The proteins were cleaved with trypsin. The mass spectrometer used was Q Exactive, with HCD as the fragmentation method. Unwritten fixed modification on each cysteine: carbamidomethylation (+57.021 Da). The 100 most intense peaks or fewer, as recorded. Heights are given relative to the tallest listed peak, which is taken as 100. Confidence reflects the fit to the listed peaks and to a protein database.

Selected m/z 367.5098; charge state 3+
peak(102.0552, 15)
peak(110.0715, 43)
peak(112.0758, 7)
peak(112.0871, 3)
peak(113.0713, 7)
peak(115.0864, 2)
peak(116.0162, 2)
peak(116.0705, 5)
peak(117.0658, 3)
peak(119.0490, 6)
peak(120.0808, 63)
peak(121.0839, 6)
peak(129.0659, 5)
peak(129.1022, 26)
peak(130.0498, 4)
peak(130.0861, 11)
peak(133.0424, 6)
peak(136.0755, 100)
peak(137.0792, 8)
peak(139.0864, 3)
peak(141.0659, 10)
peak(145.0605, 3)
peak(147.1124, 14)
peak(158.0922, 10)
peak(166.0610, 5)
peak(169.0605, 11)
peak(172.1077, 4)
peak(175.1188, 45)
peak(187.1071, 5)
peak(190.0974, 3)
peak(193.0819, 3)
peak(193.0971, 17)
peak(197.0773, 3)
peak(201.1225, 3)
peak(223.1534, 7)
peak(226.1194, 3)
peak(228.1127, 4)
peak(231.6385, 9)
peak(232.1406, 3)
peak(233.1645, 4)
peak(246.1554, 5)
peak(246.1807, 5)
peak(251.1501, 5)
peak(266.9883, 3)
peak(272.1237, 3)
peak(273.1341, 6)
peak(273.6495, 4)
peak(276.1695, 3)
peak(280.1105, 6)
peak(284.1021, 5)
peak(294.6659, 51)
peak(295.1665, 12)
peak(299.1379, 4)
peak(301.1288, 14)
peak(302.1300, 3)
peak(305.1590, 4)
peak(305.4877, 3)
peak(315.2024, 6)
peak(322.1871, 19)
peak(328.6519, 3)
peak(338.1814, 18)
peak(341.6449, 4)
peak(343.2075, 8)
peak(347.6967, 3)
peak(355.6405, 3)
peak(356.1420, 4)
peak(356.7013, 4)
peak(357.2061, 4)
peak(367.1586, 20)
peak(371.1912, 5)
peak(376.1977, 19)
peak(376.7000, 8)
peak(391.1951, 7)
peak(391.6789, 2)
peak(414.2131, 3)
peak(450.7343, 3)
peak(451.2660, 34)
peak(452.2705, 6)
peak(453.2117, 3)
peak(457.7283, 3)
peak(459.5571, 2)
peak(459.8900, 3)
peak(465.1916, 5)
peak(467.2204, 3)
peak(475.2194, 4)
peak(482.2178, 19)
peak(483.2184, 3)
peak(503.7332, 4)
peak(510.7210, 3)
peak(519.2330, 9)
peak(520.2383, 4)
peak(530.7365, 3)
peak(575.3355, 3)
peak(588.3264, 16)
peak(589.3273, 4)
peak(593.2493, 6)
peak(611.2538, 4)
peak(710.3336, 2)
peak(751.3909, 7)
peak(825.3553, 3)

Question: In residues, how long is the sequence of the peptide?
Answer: Its length is 8 residues.

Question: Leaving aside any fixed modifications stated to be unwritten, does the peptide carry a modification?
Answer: No, nothing to report.

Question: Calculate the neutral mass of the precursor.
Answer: The expression (m/z − 1.00728) × 3 evaluates to 1099.508 Da.

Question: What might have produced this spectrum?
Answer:
- EGYYHIYR - 99%

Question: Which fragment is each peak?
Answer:
y1 175.1188
y2 338.1814
y3 451.2660
y4 588.3264
y4^2 294.6659
y5 751.3909
y5^2 376.1977
y6^2 457.7283
y6^3 305.4877
y1-NH3 158.0922
b2-H2O 169.0605
a1 102.0552
int(HI-CO) 223.1534
int(HI) 251.1501
int(YH-CO) 273.1341
int(YH) 301.1288
int(YHI) 414.2131
imm H 110.0715
imm R-NH3 112.0871
imm Y 136.0755
imm Y M+1 137.0792
y4^2 M+1 295.1665
int(YH) M+1 302.1300
y5^2 M+1 376.7000
y3 M+1 452.2705
y4 M+1 589.3273